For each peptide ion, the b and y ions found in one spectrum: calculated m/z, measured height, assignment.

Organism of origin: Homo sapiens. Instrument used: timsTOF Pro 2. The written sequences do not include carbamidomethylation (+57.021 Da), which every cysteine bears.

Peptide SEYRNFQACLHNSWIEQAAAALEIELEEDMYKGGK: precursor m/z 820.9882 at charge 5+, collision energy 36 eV
- 217.082:414 (b2)
- 463.212:625 (b7++)
- 552.314:369 (y5)
- 585.279:478 (y10++)
- 635.288:571 (b10++)
- 650.289:641 (b5)
- 683.354:301 (y6)
- 706.342:148 (y12++)
- 770.864:552 (y13++)
- 798.381:236 (y7)
- 804.355:419 (b13++)
- 827.406:522 (y14++)
- 862.924:1000 (y15++)
- 897.394:650 (b14++)
- 898.443:414 (y16++)
- 925.416:409 (b7)
- 927.424:424 (y8)
- 933.961:305 (y17++)
- 953.936:350 (b15++)
- 969.480:428 (y18++)
- 1018.458:374 (b16++)
- 1033.509:222 (y19++)
- 1056.467:207 (y9)
- 1082.487:502 (b17++)
- 1098.031:222 (y20++)
- 1118.005:566 (b18++)
- 1154.573:399 (y21++)
- 1269.568:271 (b10)
- 1298.593:315 (y11)
- 1540.720:394 (y13)

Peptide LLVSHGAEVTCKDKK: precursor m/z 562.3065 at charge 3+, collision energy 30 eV
- 227.175:400 (b2)
- 275.208:471 (y2)
- 404.222:1000 (b8++)
- 439.742:565 (y7++)
- 518.330:59 (y4)
- 568.292:624 (y10++)
- 636.822:882 (y11++)
- 678.360:323 (y5)
- 678.393:718 (b7)
- 680.338:624 (y12++)
- 705.856:523 (b13++)
- 729.872:541 (y13++)
- 769.903:929 (b14++)
- 779.408:353 (y6)
- 786.414:788 (y14++)
- 807.436:388 (b8)
- 878.476:171 (y7)
- 906.504:229 (b9)
- 1078.556:382 (y9)
- 1135.578:312 (y10)

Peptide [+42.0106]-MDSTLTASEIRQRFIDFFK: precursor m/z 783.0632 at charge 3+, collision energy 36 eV
- 289.085:558 (b2)
- 294.181:218 (y2)
- 376.117:116 (b3)
- 441.250:375 (y3)
- 477.165:416 (b4)
- 550.798:222 (y8++)
- 556.277:193 (y4)
- 590.249:191 (b5)
- 669.361:206 (y5)
- 685.391:367 (y10++)
- 691.297:220 (b6)
- 762.334:86 (b7)
- 766.380:312 (b13++)
- 793.428:191 (y12++)
- 816.429:198 (y6)
- 828.946:798 (y13++)
- 879.470:363 (y14++)
- 936.012:1000 (y15++)
- 953.970:413 (b16++)
- 986.536:252 (y16++)
- 1027.504:116 (b17++)
- 1030.052:436 (y17++)
- 1087.566:554 (y18++)
- 1091.493:118 (b10)
- 1100.589:132 (y8)
- 1101.038:202 (b18++)
- 1247.594:238 (b11)
- 1498.817:116 (y11)